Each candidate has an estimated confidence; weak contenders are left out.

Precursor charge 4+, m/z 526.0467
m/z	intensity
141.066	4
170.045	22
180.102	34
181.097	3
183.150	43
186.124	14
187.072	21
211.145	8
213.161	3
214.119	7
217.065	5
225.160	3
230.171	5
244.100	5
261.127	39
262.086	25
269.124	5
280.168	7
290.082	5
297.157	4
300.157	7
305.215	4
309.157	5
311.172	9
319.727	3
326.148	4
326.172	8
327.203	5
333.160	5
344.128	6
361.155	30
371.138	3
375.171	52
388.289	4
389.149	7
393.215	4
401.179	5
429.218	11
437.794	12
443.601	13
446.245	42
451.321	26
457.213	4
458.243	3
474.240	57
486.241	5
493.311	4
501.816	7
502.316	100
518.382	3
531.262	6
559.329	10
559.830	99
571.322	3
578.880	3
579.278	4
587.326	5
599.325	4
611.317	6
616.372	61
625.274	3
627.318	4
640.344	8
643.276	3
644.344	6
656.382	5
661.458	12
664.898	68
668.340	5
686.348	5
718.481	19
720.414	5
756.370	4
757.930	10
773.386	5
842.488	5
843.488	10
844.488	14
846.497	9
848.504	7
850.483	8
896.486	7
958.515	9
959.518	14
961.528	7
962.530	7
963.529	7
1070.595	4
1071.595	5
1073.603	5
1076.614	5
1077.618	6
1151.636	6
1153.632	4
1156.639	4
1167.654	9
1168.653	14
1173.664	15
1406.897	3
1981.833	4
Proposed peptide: IM(ox)NVIGEPIDERGPIK(tmtpro)
Chance of being right: 99%
Mods: oxidation on M2 and a TMTpro tag on K16; Molecular formula: C86[13C]7H158N22[15N]2O28S; Error: +0.2 ppm; Share of listed intensity explained: 68%; Source protein: ATP synthase F(1) complex catalytic subunit beta, mitochondrial (Atp5f1b, P56480); Measured neutral mass: 2100.158 Da; Order not fixed by the main ion series: I1-M2, P14-I15
Explained peaks: 502.316: y6^2, 559.830: y7^2, 664.898: y9^2, 616.372: y8^2, 474.240: b4, 375.171: b3, 183.150: int(PI-CO), 446.245: a4, 261.127: b2, 361.155: int(M(ox)NV), 451.321: y1, 262.086: int(M(ox)N), 187.072: int(GE), 718.481: y4, 186.124: int(NV-CO), 443.601: y9^3, 661.458: y3, 437.794: y5^2, 757.930: y11^2, 559.329: a5, 311.172: b3-CH4SO, 326.172: int(PID), 211.145: int(PI), 214.119: int(NV), 300.157: int(IGE), 611.317: int(PIDER), 644.344: b6, 773.386: b7, 327.203: int(NVI), 656.382: y9-NH3^2, 401.179: int(DER), 587.326: b5, 720.414: y10-H2O^2, 668.340: int(PIDERG), 457.213: b4-NH3, 493.311: y6-H2O^2, 305.215: whole tag, 627.318: b6-NH3, 213.161: int(VI)

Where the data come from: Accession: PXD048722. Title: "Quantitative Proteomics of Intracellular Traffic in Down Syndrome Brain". The sample originates from Mus musculus. Recorded for this sample: strain: Ts65Dn x B6C3F1 offspring; material: cerebral cortex synaptic fraction; extract: Triton-insoluble synaptic fraction. The sample was digested using trypsin. Data were collected on Orbitrap Fusion.